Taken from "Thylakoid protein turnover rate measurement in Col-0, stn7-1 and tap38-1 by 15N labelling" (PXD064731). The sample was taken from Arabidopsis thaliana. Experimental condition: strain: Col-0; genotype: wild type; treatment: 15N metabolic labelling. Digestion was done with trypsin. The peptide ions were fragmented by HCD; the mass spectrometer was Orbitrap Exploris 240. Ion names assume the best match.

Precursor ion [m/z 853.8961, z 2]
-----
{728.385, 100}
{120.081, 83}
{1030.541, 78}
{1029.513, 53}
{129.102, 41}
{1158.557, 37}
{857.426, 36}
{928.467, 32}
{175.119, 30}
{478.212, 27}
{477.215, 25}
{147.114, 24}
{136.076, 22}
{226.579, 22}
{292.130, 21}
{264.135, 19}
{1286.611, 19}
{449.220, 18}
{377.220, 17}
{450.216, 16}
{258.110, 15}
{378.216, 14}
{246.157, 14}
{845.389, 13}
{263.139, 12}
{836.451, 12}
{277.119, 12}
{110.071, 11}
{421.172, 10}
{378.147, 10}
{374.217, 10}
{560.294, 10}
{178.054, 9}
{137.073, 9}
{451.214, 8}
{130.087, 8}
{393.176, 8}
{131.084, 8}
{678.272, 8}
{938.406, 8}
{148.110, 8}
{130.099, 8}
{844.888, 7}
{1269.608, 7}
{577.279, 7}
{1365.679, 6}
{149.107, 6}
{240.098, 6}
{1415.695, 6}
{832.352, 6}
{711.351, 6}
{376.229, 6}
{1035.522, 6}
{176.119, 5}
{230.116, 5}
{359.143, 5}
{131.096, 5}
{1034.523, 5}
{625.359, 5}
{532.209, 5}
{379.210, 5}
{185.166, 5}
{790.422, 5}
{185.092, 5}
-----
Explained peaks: imm(F) (120.081) | y1 (175.119) | int(EQ-CO) (230.116) | int(EQ-H2O) (240.098) | y2 (246.157) | int(EQ) (258.110) | a3 (264.135) | int(FE) (277.119) | b3 (292.130) | y3 (374.217) | a4 (393.176) | b4 (421.172) | b5-NH3 (532.209) | y4 (560.294) | b6 (678.272) | y6-NH3 (711.351) | y6 (728.385) | b8-H2O (832.352) | precursor-H2O++ (844.888) | precursor-NH3++ (845.389) | y7 (857.426) | y8 (928.467) | y9 (1029.513) | y10 (1158.557) | y11 (1286.611)
First choice: SGFEQETAEPAWQAR (secure, 99%)
Elemental formula: C74H107N21O26
Calculated monoisotopic mass: 1705.7696 Da
Mass error: +4.7 ppm
Matched intensity: 53%
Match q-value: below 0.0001
Neutral mass: 1705.778 Da
Stretches of unproven order: S1-F3, P10-A11